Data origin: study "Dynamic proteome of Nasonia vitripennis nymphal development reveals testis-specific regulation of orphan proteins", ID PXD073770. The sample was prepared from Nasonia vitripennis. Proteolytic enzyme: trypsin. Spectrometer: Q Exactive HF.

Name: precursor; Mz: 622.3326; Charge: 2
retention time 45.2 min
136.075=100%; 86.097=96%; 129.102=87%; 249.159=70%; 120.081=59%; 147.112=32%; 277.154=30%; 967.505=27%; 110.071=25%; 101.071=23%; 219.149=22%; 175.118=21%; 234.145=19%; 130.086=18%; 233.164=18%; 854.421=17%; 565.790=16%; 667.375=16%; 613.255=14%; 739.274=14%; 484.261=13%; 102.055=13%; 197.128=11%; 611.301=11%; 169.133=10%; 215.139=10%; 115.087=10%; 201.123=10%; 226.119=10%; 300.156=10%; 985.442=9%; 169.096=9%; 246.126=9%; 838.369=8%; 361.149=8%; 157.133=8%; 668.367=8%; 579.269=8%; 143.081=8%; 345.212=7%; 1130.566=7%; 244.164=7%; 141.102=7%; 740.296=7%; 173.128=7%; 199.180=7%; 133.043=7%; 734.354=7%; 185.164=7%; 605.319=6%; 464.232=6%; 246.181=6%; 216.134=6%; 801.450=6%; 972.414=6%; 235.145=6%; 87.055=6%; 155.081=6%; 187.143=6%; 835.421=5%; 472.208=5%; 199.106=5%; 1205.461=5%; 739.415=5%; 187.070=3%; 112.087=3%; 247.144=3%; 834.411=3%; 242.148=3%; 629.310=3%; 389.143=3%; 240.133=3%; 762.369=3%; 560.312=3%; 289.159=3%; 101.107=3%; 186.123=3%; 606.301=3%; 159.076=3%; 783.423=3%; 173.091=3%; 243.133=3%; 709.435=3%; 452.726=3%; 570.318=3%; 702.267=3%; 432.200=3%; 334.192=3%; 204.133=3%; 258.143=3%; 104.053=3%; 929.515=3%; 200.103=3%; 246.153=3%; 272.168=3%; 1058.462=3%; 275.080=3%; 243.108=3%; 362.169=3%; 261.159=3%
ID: LYLDKFTESK
Posterior probability: 0.99
Modifications: none
Molecular formula: C58H90N12O18
Precursor error: +0.8 ppm
Observed mass: 1242.651 Da
Peak labels: {"y1 +K": 147.112, "y2 +S": 234.145, "y4 +TE": 464.232, "y5 +F": 611.301, "y7 +DK": 854.421, "y8 +L": 967.505, "y8++": 484.261, "y9 +Y": 1130.566, "y9++": 565.790, "b2 +LY": 277.154, "y1-H2O": 129.102, "y1-NH3": 130.086, "y2-H2O": 216.134, "a2": 249.159, "L/I immonium": 86.097, "K immonium": 101.107, "E immonium": 102.055, "F immonium": 120.081, "Y immonium": 136.075}